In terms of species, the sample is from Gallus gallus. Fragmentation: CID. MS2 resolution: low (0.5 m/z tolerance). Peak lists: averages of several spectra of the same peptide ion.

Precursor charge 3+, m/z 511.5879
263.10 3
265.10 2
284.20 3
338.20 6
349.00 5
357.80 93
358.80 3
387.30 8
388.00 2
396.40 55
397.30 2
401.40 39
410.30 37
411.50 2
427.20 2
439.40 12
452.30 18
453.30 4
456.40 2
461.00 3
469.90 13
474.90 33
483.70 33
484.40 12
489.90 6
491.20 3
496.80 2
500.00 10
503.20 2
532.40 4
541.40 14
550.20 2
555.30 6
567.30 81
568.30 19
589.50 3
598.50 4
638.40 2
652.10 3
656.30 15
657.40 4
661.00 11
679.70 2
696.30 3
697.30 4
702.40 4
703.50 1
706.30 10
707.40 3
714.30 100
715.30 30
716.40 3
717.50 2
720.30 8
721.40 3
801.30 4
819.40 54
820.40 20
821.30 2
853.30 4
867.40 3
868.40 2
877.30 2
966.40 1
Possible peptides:
1. VIRADTYFDNYR [confident, 99%]
Modified residues: none
Molecular formula: C69H101N19O21
Explained intensity: 77%
Bond coverage: 7 of 11
Order taken from the database: V1-I2, R3-D5, Y11-R12
Annotation: y4²⁺ = 284.20, y2 = 338.20, y5²⁺ = 357.80, b7-H2O²⁺ = 401.40, b7²⁺ = 410.30, y6²⁺ = 439.40, y3 = 452.30, y3 isotope = 453.30, b8-H2O²⁺ = 474.90, b8²⁺ = 483.70, y7²⁺ = 489.90, b9²⁺ = 541.40, b5 = 555.30, y4 = 567.30, y4 isotope = 568.30, b10²⁺ = 598.50, b6 = 656.30, b6 isotope = 657.40, y10²⁺ = 661.00, y5-H2O = 696.30, y5-NH3 = 697.30, y5 = 714.30, y5 isotope = 715.30, b7 = 819.40, b7 isotope = 820.40